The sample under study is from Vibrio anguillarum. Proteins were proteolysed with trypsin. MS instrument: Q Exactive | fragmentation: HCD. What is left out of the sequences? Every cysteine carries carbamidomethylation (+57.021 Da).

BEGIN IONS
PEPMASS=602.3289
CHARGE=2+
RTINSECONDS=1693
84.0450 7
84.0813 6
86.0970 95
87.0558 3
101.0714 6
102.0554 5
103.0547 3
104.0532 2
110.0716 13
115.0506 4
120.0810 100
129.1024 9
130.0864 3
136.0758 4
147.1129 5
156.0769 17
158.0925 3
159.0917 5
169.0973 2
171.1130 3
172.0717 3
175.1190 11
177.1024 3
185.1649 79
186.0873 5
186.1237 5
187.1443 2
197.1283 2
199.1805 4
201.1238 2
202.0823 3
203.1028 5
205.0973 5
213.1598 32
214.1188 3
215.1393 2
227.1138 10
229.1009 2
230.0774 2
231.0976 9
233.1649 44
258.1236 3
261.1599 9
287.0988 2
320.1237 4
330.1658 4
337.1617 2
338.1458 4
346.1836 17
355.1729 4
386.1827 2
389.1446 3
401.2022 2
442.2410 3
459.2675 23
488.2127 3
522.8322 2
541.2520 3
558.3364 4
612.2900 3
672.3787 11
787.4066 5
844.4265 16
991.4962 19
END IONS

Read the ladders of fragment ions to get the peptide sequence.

Precursor neutral mass is 1202.643 Da (m/z 602.3289, charge state 2+).

y ions, from the C-terminus, starting at water plus a proton (19.018):
y1 175.1190: +156.1012 = R
y3 346.1836: +171.0646 = a gap (could be G + N, in either order)
y4 459.2675: +113.0839 = L/I
y5 558.3364: +99.0689 = V
y6 672.3787: +114.0423 = N
y7 787.4066: +115.0279 = D
y8 844.4265: +57.0199 = G
y9 991.4962: +147.0697 = F
Delta mass, final y ion to intact peptide (MH+): 212.15 = a gap (could be L/I + V, in either order)

From these steps alone: [212.15 Da]FGDNVL[171.0646 Da]R. Each L may be isoleucine.

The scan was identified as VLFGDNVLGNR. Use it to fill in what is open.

VL weighs 212.152, for the gap of 212.15.
GN weighs 171.064, for the gap of 171.0646.
Calculated mass 1202.641 Da; observed 1202.643 Da.

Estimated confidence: 99%
Fragment assignments: Imm-F = 120.0810 | Imm-L/I = 86.0970 | a2 = 185.1649 | LF-CO internal = 233.1649 | b2 = 213.1598 | y4 = 459.2675 | y9 = 991.4962 | y3 = 346.1836 | y8 = 844.4265 | y6 = 672.3787 | y1 = 175.1190 | LF internal = 261.1599 | y7 = 787.4066 | FG internal = 205.0973 | NV-CO internal = 186.1237 | y5 = 558.3364 | FGD internal = 320.1237 | Imm-N = 87.0558 | FG-CO internal = 177.1024 | GN internal = 172.0717 | y1-NH3 = 158.0925 | DN-CO internal = 202.0823 | LG internal = 171.1130 | y4-NH3 = 442.2410 | NV internal = 214.1188 | DN internal = 230.0774 | GDN internal = 287.0988